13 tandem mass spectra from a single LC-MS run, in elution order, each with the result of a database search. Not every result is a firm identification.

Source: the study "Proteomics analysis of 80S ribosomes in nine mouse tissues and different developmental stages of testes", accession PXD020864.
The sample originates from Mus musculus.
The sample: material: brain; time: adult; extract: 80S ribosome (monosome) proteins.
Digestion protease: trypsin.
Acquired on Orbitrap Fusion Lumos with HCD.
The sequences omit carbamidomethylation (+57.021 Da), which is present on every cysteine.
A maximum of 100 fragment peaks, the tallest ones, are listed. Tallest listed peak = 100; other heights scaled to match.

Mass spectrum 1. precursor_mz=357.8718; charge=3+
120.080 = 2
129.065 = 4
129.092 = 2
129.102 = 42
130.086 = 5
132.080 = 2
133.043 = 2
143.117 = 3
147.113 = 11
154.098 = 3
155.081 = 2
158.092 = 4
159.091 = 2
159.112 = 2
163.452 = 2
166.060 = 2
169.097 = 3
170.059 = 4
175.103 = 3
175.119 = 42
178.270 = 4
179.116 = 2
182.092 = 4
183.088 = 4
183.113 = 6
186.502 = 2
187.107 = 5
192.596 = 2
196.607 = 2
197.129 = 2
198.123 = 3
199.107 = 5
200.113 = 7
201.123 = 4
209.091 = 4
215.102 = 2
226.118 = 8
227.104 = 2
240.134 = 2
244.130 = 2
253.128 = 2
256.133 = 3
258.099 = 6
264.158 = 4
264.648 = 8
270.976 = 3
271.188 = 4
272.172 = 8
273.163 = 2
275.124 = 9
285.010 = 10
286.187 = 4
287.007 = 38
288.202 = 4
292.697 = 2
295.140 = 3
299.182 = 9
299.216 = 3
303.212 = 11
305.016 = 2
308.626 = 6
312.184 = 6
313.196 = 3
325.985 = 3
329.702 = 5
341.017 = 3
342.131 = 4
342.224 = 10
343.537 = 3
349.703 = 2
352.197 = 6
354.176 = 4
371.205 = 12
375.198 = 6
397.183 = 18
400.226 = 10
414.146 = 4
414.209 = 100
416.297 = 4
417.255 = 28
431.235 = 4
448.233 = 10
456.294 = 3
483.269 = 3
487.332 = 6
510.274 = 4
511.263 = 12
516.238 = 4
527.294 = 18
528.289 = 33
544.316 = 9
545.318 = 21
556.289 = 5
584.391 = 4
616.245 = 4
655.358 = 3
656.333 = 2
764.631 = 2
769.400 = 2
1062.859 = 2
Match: (+43.01)-RVDIQNKR - high
Error: -0.9 ppm | Cleavages seen: 7 of 7 | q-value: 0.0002 | Protein's organism: Mus musculus
Peak labels: b3 = 414.21, y1 = 175.12, y4-NH3 = 528.29, y3 = 417.26, y4 = 545.32, b4 = 527.29, b3-NH3 = 397.18, QNK internal = 371.21, y2 = 303.21, y3-NH3 = 400.23, b2 = 299.18, y4-NH3^2 = 264.65, b1 = 200.11, prec-NH3^3 = 352.20, y5^2 = 329.70, VD-CO internal = 187.11, y1-NH3 = 158.09, b4-NH3 = 510.27, y2-NH3 = 286.19, a2 = 271.19, b5 = 655.36, y4^2 = 273.16, b6 = 769.40, VD internal = 215.10

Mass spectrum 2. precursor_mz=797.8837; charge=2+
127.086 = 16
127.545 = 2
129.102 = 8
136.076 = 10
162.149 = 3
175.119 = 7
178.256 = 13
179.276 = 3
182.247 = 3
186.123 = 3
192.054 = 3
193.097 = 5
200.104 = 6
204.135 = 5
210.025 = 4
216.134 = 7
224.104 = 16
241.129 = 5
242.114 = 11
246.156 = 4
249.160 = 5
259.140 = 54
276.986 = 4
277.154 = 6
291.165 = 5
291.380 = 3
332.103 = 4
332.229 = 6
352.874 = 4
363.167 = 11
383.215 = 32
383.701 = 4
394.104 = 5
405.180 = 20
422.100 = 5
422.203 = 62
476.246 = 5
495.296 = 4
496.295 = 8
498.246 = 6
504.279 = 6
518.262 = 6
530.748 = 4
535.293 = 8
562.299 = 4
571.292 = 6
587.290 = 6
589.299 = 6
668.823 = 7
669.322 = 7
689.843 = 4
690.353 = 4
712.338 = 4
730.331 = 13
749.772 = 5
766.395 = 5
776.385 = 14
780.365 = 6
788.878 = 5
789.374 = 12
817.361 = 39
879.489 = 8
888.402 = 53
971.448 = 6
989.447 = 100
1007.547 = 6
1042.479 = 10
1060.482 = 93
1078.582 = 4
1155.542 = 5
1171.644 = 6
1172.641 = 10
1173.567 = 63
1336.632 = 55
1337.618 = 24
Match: SK(+43.01)YLATASTMDHAR - moderate; or (+43.01)-SKYLATASTMDHAR - very low
The doubt is over which residue is modified.
Protein's organism: Mus musculus
Peak labels for the first candidate: y9 = 989.45, y10 = 1060.48, y11 = 1173.57, b3 = 422.20, y12 = 1336.63, b2 = 259.14, y8 = 888.40, y7 = 817.36, y3 = 383.22, b3-NH3 = 405.18, y6 = 730.33, prec-NH3^2 = 789.37, b2-NH3 = 242.11, imm Y = 136.08, y10-H2O = 1042.48, b4 = 535.29, y12^2 13C = 669.32, y12^2 = 668.82, y1 = 175.12, y9-H2O = 971.45, b4-NH3 = 518.26, y11^2 = 587.29, b5-NH3 = 589.30, y4 = 498.25, YL internal = 277.15, YL-CO internal = 249.16, prec-H2O^2 = 788.88, b2-H2O = 241.13, y10^2 = 530.75, b6-NH3 = 690.35, y2 = 246.16

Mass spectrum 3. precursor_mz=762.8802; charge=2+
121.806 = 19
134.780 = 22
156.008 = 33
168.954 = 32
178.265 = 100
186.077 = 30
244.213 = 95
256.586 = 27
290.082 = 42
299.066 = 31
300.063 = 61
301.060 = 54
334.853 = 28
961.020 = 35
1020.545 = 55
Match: CELTPLKYNTER at M+1 - low
Peak labels: y8 = 1020.55, b2 = 290.08

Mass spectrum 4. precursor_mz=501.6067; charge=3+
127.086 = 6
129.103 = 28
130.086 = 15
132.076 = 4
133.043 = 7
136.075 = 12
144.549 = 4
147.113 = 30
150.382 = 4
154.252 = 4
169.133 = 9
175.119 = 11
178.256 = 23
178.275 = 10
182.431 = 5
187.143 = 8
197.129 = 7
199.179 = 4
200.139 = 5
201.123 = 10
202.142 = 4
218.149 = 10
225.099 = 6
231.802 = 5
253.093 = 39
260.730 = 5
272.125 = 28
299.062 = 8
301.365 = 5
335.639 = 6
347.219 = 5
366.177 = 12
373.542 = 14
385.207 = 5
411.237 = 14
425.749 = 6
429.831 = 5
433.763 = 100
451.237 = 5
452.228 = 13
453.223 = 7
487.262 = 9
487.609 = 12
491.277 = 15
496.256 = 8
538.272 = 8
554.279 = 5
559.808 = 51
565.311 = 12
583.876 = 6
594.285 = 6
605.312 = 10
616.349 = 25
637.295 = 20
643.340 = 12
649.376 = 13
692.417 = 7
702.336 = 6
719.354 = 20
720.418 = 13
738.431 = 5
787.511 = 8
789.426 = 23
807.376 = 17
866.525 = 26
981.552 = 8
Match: (+43.01)-DIIHDPGRGAPLAK - high
Error: -1.2 ppm | Cleavages seen: 7 of 13 | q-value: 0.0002
Peak labels: y9^2 = 433.76, y11^2 = 559.81, HD internal = 253.09, y1 = 147.11, y1-H2O = 129.10, b2 = 272.13, y9 = 866.53, y12^2 = 616.35, b5 = 637.30, y1-NH3 = 130.09, y10^2 = 491.28, y11^3 = 373.54, y12^3 = 411.24, IHD internal = 366.18, b12^2 = 643.34, y2-NH3 = 201.12, y2 = 218.15, y10 = 981.55, b10^2 = 538.27, HD-CO internal = 225.10, b3 = 385.21, y2-H2O = 200.14

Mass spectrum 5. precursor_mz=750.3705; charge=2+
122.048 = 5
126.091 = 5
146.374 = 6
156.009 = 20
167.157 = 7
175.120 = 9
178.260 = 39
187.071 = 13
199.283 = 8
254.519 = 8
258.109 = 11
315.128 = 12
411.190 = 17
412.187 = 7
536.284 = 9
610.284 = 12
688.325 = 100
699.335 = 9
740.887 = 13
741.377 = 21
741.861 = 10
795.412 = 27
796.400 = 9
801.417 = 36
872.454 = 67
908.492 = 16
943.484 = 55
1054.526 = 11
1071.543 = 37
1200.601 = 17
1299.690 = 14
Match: EGLEQAALPAEESR - very high
Error: +0.1 ppm | Cleavages seen: 8 of 13 | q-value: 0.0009 | Protein's organism: Mus musculus | Cleavage: one end was not made by the enzyme
Peak labels: y6 = 688.33, y8 = 872.45, y9 = 943.48, y10 = 1071.54, y7 = 801.42, prec-H2O^2 = 741.38, b4-H2O = 411.19, y11 = 1200.60, b2 = 187.07, b6-H2O = 610.28, y10-NH3 = 1054.53, EQ internal = 258.11, prec-NH3^2 = 741.86, y1 = 175.12, b7 = 699.34, y10^2 = 536.28

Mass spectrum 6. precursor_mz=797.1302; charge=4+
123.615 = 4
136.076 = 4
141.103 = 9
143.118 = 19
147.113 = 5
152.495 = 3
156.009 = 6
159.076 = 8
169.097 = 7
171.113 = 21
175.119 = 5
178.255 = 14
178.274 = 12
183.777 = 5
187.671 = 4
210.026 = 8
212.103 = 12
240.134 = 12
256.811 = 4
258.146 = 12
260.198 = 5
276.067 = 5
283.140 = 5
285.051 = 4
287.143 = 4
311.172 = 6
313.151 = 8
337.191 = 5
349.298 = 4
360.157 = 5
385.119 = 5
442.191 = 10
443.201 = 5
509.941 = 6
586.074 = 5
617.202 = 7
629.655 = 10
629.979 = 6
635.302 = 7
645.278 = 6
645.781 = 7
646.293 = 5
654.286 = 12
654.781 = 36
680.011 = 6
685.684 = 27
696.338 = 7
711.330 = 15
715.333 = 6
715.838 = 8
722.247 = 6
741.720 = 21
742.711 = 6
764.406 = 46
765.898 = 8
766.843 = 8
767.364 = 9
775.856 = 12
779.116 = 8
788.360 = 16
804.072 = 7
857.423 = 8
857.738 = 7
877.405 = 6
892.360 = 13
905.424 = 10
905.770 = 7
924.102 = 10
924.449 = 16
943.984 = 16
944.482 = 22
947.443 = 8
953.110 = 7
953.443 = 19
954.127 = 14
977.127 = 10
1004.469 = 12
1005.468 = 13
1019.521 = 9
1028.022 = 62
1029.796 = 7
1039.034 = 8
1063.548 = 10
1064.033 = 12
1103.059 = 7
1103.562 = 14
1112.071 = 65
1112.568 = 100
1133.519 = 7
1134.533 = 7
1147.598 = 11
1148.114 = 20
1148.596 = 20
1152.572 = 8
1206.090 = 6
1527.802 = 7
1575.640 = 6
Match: VASASGGSCDAPAPAPFN(+0.98)HRPGRPYCPFIK - high
Error: -1.7 ppm | Cleavages seen: 13 of 29 | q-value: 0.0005 | Protein's organism: Mus musculus
Peak labels: y19^2 13C = 1112.57, y19^2 = 1112.07, y17^2 = 1028.02, y12^2 = 764.41, y17^3 = 685.68, y15^2 13C = 944.48, y19^3 = 741.72, b2 = 171.11, a2 = 143.12, y26^3 13C = 953.44, y7 = 924.45, y15^2 = 943.98, y19-NH3^2 = 1103.56, b10 = 892.36, b3 = 258.15, b3-H2O = 240.13, y20^2 = 1147.60, y15^3 = 629.66, y25^3 = 924.10, y18^2 = 1063.55, y17-NH3^2 = 1019.52, y26^3 = 953.11, y12 = 1527.80, y12^3 = 509.94, b4-H2O = 311.17, y2 = 260.20, PFN(+0.98) internal = 360.16, y1 = 147.11, imm Y = 136.08

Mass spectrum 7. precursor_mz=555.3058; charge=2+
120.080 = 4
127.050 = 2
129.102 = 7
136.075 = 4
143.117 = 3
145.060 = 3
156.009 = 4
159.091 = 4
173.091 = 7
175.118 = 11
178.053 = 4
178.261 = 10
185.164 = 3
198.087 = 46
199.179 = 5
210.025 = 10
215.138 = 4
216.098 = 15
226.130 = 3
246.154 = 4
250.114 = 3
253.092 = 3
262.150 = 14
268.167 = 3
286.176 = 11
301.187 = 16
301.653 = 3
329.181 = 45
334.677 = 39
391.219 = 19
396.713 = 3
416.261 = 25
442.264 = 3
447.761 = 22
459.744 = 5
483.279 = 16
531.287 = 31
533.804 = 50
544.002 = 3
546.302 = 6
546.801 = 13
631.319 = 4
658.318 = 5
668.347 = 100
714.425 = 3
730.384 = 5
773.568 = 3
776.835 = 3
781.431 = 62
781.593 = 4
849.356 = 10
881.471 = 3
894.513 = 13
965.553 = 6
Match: (+43.01)-TALIHDGLAR - high
Error: -1.7 ppm | Cleavages seen: 8 of 9 | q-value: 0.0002 | Protein's organism: Mus musculus
Peak labels: y6 = 668.35, y7 = 781.43, b2-H2O = 198.09, b3 = 329.18, y6^2 = 334.68, y5 = 531.29, y4 = 416.26, y8^2 = 447.76, y7^2 = 391.22, y9^2 = 483.28, a3 = 301.19, b2 = 216.10, y8 = 894.51, y1 = 175.12, y9 = 965.55, prec-H2O^2 = 546.30, y2 = 246.15, b4 = 442.26, b1 = 145.06, HD internal = 253.09

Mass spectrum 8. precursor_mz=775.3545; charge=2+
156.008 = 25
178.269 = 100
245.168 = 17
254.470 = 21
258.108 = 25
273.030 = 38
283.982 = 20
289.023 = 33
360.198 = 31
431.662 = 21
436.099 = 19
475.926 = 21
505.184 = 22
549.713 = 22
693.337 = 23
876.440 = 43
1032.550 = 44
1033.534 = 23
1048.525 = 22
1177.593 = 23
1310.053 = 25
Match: EQENEEKEKEEK at M+1 - low; or GWEEGVAQM(+15.99)SVGQR - very low
The fragments do not clearly separate these candidates.
Peak labels for the first candidate: b2 = 258.11, y8 = 1048.53

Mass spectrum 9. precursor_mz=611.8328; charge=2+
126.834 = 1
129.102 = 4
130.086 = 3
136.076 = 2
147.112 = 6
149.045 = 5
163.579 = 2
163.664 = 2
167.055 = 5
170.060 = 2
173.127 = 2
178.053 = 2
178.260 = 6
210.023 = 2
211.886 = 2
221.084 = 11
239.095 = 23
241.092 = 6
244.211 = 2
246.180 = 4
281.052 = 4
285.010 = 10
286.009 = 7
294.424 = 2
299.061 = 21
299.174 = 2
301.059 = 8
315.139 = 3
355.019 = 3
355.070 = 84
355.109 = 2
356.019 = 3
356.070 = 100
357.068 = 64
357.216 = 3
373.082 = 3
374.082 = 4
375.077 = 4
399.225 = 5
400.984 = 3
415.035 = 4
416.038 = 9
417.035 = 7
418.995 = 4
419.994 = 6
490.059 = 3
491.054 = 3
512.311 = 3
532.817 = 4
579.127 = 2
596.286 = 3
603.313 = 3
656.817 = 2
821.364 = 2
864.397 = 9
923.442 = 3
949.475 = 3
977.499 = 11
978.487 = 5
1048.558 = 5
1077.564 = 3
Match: (+43.01)-DRPFFTGLVK - very low
Peak labels: b7 = 864.40, y1 = 147.11, y9^2 = 532.82, y1-H2O = 129.10, y2 = 246.18, y1-NH3 = 130.09, prec-NH3^2 = 603.31, b2 = 315.14

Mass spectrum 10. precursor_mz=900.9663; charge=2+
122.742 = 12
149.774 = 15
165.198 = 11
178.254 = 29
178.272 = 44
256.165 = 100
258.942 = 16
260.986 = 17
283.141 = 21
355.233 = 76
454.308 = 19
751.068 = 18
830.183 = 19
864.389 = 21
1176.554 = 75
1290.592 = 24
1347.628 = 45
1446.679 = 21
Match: (+43.01)-VIVVGNPANTNCLTASK - very low
Peak labels: b2 = 256.17, b3 = 355.23, y11 = 1176.55, y13 = 1347.63, y12 = 1290.59, y14 = 1446.68, NPA internal = 283.14, b4 = 454.31

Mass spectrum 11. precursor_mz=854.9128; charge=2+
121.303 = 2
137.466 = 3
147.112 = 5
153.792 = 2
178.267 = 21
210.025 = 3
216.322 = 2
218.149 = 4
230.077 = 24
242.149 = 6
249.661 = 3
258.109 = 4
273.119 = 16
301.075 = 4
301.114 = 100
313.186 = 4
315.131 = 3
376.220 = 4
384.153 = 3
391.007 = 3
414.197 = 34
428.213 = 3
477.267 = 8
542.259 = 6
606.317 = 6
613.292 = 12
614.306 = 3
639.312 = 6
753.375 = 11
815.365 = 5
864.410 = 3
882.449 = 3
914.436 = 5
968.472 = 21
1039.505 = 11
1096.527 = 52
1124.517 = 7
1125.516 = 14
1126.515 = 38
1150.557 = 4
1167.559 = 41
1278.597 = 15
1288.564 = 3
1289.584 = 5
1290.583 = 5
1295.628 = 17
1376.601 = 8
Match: (+43.01)-ADALQAGASQFETSAAK - high
Error: +2.7 ppm | Cleavages seen: 13 of 16 | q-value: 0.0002
Peak labels: b3 = 301.11, y11 = 1096.53, y12 = 1167.56, b4 = 414.20, b2 = 230.08, y9 = 968.47, y13 = 1295.63, a3 = 273.12, y13-NH3 = 1278.60, b6 = 613.29, y7 = 753.38, y10 = 1039.51, y5 = 477.27, LQ internal = 242.15, b5 = 542.26, y13-H2O^2 = 639.31, y6 = 606.32, y1 = 147.11, ALQ internal = 313.19, y12-NH3 = 1150.56, y4 = 376.22, y2 = 218.15, y8-NH3 = 864.41, DALQ internal = 428.21

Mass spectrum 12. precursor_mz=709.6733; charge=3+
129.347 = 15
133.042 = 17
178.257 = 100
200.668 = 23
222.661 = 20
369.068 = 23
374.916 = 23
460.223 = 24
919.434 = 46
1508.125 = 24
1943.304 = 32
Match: QDISYNVVCKKCGAGDPSK at M+1 - low
Peak labels: b8 = 919.43, y9^2 = 460.22, imm C(cam) = 133.04

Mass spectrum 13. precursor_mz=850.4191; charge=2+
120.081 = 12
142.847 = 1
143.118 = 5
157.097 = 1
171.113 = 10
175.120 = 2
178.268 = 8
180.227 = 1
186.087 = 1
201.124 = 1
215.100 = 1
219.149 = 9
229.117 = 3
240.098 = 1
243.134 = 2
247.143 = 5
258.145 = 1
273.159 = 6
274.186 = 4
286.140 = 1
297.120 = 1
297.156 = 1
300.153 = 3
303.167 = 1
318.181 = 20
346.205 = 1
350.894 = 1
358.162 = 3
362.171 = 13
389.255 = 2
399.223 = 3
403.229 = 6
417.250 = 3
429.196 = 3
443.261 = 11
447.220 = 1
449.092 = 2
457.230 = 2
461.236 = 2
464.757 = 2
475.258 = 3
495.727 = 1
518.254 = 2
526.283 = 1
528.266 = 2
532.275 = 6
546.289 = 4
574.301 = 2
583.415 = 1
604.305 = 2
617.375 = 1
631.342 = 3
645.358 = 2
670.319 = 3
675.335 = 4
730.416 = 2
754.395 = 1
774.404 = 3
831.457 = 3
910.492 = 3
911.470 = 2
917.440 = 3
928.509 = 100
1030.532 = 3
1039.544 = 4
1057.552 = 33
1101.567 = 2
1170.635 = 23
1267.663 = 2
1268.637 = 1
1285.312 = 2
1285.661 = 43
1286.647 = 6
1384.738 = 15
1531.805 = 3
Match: (+43.01)-LEQGQAIDDLMPAQK - low
Peak labels: y4 = 443.26, y12 = 1286.65, y8 = 917.44, b6 = 670.32, y9 = 1030.53, y5 = 574.30, y10 = 1101.57, b2 = 286.14, a2 = 258.15, y3 = 346.21, y12-H2O = 1268.64, b1 = 157.10